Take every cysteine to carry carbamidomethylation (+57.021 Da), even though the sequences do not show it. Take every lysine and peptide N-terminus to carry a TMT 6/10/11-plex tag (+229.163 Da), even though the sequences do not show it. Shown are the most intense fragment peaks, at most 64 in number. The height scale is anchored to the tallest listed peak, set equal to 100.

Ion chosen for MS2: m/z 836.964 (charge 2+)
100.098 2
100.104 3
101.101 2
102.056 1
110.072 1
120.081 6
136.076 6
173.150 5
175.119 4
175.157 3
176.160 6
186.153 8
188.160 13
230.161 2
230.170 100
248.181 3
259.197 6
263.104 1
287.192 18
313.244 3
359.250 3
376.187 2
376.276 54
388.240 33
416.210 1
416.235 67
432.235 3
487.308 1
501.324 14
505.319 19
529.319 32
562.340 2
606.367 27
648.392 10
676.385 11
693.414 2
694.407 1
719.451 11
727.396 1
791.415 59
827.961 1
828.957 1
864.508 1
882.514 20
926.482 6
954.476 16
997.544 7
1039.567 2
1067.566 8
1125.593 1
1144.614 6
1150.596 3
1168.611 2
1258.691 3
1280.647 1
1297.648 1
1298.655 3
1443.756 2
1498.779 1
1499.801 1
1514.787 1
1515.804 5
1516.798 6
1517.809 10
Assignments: y1 376.276; y2 505.319; y3 606.367; y4 719.451; y5 882.514; y6 997.544; y7 1144.614; b1 287.192; b2 416.235; b3 529.319; b4 676.385; b5 791.415; b6 954.476; b7 1067.566; b8 1168.611; b9 1297.648; y1-NH3 359.250; y2-H2O 487.308; y5-H2O 864.508; b8-H2O 1150.596; a1 259.197; a2 388.240; a3 501.324; a4 648.392; a6 926.482; a7 1039.567; prec-H2O 2+ 827.961; int(FD) 263.104; int(LFD) 376.187; immonium E 102.056; immonium F 120.081; immonium Y 136.076; intact tag 230.170
Candidates, best first: {"GELFDYLTEK": "99%"}
PTMs: only the fixed ones
Explained intensity: 85%
Bonds covered: 9 of 9
Precursor neutral mass: 1671.913 Da

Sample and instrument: The sample was prepared from Mus musculus. Protease used: trypsin. Note that the data were acquired on Q Exactive with HCD fragmentation.